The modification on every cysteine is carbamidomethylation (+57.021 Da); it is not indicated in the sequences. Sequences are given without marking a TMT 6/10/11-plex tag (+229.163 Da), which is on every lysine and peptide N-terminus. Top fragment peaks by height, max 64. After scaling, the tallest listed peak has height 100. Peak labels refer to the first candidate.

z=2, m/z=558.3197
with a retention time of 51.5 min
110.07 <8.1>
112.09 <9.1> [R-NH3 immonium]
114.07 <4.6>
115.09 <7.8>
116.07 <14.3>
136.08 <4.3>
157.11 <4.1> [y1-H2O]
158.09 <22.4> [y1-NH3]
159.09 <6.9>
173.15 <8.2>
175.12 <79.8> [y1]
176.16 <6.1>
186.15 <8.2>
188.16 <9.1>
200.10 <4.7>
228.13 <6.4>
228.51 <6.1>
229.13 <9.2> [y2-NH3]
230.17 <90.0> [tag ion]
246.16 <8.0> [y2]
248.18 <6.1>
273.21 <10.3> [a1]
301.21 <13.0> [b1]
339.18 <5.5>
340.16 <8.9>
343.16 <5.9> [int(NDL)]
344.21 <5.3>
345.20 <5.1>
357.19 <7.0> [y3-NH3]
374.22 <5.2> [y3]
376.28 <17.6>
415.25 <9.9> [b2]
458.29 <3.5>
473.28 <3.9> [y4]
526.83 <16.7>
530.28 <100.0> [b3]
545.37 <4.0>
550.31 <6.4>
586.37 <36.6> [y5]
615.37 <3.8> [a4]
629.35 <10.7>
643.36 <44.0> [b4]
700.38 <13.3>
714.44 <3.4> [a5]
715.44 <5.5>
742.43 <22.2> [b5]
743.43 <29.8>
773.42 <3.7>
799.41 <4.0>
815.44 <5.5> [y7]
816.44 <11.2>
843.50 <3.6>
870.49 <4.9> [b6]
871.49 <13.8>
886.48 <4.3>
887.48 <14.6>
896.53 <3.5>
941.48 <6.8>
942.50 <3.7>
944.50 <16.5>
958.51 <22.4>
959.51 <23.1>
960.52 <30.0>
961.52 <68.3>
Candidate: ANDLVQAR
Confidence: 99%
Lower-ranked matches: none
Modified residues: only the fixed ones; Monoisotopic mass: 1114.6298 Da; Matched intensity: 52%; Backbone bonds with an ion: 7 of 7; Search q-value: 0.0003; Organism: Saccharomyces cerevisiae; Measured neutral mass: 1114.625 Da

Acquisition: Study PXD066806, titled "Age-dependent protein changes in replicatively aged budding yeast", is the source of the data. Sample species: Saccharomyces cerevisiae. Recorded for this sample: strain: BY4743 (diploid); material: isolated nuclei. Digest: trypsin. The experiment used Q Exactive as its mass spectrometer.